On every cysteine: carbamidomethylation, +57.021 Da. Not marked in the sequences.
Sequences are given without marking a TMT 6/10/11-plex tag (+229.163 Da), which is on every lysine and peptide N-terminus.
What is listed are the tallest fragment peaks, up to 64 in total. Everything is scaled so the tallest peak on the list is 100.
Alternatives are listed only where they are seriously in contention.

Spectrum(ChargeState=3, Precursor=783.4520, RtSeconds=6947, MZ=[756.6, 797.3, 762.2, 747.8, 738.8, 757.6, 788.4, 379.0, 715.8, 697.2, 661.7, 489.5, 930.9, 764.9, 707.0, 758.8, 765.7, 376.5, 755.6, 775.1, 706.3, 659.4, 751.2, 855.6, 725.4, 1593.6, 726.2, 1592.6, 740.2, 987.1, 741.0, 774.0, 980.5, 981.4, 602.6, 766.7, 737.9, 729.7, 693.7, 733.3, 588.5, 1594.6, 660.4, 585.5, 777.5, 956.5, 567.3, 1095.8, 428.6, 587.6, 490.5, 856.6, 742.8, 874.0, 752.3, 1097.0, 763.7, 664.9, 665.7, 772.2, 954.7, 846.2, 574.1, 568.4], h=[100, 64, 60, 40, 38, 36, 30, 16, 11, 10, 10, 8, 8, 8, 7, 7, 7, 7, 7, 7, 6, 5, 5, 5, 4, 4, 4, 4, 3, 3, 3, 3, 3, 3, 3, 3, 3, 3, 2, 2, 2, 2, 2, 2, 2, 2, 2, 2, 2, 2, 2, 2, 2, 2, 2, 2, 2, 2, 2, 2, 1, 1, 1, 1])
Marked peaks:
ion	m/z
y1	376.5
y2	489.5
y3	602.6
y4	659.4
y5	756.6
y5²⁺	379.0
y6	855.6
y7	956.5
b10²⁺	661.7
b11²⁺	697.2
b12²⁺	747.8
b13²⁺	797.3
b17²⁺	987.1
y3-NH3	585.5
y2 iso1	490.5
y4 iso1	660.4
y5 iso1	757.6
y6 iso1	856.6
Call: ARPGEITGYM[Oxidation]ATVPGLLK
Certainty: 0.99
Bonds covered: 8 of 17
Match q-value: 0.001
From protein: Myeloid-associated differentiation marker (Myadm, O35682)
Protein's organism: Mus musculus

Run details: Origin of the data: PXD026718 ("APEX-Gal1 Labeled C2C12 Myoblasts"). Source species: Mus musculus. Sample conditions: strain: C2C12; material: myoblast cells; treatment: APEX-galectin-1 proximity labeling; extract: streptavidin enrichment of biotinylated proteins. The protease here was trypsin. Fragmentation by CID; spectra measured on Orbitrap Fusion. Expect fragment mass errors of up to 0.5 m/z.